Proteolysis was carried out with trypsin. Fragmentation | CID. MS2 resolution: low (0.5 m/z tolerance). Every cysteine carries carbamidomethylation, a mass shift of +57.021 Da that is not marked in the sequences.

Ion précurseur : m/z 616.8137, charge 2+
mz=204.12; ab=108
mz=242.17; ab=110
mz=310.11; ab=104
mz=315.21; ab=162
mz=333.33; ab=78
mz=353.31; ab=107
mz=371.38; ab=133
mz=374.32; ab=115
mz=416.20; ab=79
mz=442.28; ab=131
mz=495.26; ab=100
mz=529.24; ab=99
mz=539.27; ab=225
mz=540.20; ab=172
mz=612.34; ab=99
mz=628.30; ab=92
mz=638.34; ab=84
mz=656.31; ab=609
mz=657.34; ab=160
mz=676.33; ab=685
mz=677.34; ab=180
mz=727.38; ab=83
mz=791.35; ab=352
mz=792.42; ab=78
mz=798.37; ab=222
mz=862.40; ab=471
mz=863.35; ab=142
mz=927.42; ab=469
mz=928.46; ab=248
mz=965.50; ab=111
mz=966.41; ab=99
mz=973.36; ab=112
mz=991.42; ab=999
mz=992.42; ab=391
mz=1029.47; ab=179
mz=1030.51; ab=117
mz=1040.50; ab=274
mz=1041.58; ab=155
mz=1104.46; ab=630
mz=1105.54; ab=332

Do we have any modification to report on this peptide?
Yes - oxidation on M8.

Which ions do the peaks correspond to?
y2 at 204.12 | b2 at 242.17 | y3-H2O at 315.21 | y3 at 333.33 | b3-H2O at 353.31 | b4 at 442.28 | a5 at 529.24 | b5-H2O at 539.27 | b6-H2O at 638.34 | b6 at 656.31 | b6 M+1 at 657.34 | y6 at 676.33 | y6 M+1 at 677.34 | y7 at 791.35 | y7 M+1 at 792.42 | y8 at 862.40 | y8 M+1 at 863.35 | y9-H2O at 973.36 | y9 at 991.42 | y9 M+1 at 992.42 | b9 at 1029.47 | b9 M+1 at 1030.51 | y10 at 1104.46 | y10 M+1 at 1105.54

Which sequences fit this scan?
KIEADVPM(ox)EGK (99%)

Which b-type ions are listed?
b2, b4, b6 and b9.

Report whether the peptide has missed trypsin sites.
Yes, 1: after K1.

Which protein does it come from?
Lipoprotein (AZI86_14925, A0A150WK46, Bdellovibrio bacteriovorus), residues 235 to 245; the same sequence is also encoded elsewhere (other genes: 1).